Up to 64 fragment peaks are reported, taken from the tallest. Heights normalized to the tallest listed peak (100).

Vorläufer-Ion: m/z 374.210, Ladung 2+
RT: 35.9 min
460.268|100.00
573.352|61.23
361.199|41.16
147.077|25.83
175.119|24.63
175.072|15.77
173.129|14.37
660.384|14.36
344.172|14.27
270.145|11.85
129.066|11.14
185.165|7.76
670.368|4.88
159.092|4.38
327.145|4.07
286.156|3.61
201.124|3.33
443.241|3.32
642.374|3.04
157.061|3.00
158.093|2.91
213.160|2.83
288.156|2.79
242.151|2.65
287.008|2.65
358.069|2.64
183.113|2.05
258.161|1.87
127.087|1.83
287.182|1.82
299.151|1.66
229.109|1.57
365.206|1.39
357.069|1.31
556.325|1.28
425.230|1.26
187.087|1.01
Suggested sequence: SSIVWR 90%
Modifications: none; Monoisotopic mass: 746.4075 Da; Matched intensity: 91%; Cleavages seen: 5 of 5; Order not fixed by the main ion series: none
Fragment ions: 147.077: a2 | 157.061: b2-H2O | 158.093: y1-NH3 | 159.092: immonium W | 173.129: internal-SI-CO | 175.072: b2 | 175.119: y1 | 183.113: internal-SI-H2O | 185.165: internal-IV-CO | 201.124: internal-SI | 213.160: internal-IV | 258.161: internal-VW-CO | 270.145: b3-H2O | 286.156: internal-VW | 287.182: y4^2 | 288.156: b3 | 344.172: y2-NH3 | 361.199: y2 | 365.206: precursor-H2O^2 | 443.241: y3-NH3 | 460.268: y3 | 556.325: y4-NH3 | 573.352: y4 | 642.374: y5-H2O | 660.384: y5

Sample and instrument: Sample species: Homo sapiens. For digestion, trypsin was used. Fragmentation method: HCD.